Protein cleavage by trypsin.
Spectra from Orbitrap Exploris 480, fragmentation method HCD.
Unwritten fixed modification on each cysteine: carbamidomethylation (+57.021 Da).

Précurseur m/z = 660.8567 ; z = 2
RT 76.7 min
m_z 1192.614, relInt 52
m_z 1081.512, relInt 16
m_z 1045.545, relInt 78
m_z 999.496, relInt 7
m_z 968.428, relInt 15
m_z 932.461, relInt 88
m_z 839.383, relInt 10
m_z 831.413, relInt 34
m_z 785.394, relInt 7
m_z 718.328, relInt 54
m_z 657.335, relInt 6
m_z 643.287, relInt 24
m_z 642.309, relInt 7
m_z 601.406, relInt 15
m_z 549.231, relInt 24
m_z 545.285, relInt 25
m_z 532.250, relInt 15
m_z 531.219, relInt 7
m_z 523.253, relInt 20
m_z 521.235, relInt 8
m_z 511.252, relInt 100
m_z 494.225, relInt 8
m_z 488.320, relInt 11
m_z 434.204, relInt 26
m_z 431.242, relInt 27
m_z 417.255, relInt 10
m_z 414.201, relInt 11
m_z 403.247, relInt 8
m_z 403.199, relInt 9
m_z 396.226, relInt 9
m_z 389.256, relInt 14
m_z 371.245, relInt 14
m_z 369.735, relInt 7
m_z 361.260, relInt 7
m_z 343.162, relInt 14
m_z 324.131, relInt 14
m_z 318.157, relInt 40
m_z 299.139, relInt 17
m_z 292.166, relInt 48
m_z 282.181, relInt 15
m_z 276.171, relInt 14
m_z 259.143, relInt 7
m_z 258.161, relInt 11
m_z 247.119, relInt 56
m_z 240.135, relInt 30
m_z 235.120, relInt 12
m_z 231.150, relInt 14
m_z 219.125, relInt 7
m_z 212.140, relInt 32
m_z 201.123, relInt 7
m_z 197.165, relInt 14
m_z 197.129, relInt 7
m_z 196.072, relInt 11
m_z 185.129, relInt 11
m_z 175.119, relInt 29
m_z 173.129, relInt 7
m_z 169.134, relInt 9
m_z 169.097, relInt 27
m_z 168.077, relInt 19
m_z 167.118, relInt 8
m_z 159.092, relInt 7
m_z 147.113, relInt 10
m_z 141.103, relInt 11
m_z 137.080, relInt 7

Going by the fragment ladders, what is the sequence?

Since the precursor at m/z 660.8567 has charge 2+, its neutral mass is 1319.699 Da.

y series, reading in from the C-terminus, initial value water plus a proton (19.018):
y1 175.119: +156.101 = R
y ion 532.250: +357.131 = a stretch that the mass alone does not identify
y ion 718.328: +186.078 = W
y ion 831.413: +113.085 = L/I
y ion 932.461: +101.048 = T
y ion 1045.545: +113.084 = L/I
y ion 1192.614: +147.069 = F
Last y -> MH+ (whole peptide): 128.09 = K

b series, reading in from the N-terminus, initial value a proton (1.007):
b2 276.171: +275.164 = tentatively F + K, order unknown
b3 389.256: +113.085 = L/I

So far the sequence reads KFLTLW<357.131>R, with masses in place of the unread parts. L is written for L/I.

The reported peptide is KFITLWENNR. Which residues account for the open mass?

- ENN: calculated 357.128, observed 357.131
Peptide mass: 1319.699 Da (calculated).

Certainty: 99%
Interpreted peaks:
- 175.119: y1
- 532.250: y4
- 718.328: y5
- 831.413: y6
- 932.461: y7
- 1045.545: y8
- 1192.614: y9
- 276.171: b2
- 389.256: b3
- 258.161: b2-H2O
- 259.143: b2-NH3
- 371.245: b3-H2O
- 361.260: a3
- 159.092: Imm-W